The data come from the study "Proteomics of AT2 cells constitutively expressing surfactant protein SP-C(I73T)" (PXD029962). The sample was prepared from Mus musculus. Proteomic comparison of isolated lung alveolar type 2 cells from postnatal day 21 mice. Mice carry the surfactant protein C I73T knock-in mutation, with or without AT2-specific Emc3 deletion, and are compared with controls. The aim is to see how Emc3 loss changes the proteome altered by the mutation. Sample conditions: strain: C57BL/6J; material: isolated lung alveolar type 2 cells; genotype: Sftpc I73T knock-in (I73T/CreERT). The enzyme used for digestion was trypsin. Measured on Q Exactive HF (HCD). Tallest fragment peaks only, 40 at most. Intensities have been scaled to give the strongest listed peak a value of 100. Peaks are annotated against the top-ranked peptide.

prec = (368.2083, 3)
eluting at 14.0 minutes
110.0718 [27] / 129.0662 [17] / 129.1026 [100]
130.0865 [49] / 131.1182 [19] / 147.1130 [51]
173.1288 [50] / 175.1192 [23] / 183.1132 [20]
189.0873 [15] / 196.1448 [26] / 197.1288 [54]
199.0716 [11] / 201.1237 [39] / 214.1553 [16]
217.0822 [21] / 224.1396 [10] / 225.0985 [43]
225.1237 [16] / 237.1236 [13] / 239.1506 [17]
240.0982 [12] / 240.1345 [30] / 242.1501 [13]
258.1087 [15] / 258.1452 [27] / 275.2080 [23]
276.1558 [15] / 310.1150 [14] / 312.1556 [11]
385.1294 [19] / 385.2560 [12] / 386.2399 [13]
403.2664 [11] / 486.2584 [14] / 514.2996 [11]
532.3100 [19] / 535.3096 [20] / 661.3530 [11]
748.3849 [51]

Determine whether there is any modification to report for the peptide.
Nope.

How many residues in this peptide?
Its length is 9 residues.

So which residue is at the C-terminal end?
K, that is, lysine.

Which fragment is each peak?
147.1130 → y1+
275.2080 → y2+
403.2664 → y3+
532.3100 → y4+
661.3530 → y5+
748.3849 → y6+
242.1501 → b2+
129.1026 → y1-H2O+
130.0865 → y1-NH3+
385.2560 → y3-H2O+
386.2399 → y3-NH3+
514.2996 → y4-H2O+
258.1452 → y4-NH3++
486.2584 → y8-H2O++
224.1396 → b2-H2O+
225.1237 → b2-NH3+
214.1553 → a2+

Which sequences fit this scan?
IQLSEEQKK
ID confidence: 0.99

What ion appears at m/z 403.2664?
The peak at m/z 403.2664 belongs to y3+, i.e. the last 3 residues (QKK), charge 1+.

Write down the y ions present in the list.
y1, y2, y3, y4, y5 and y6.

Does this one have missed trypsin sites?
Missed cleavages: 1; C-terminal to K8.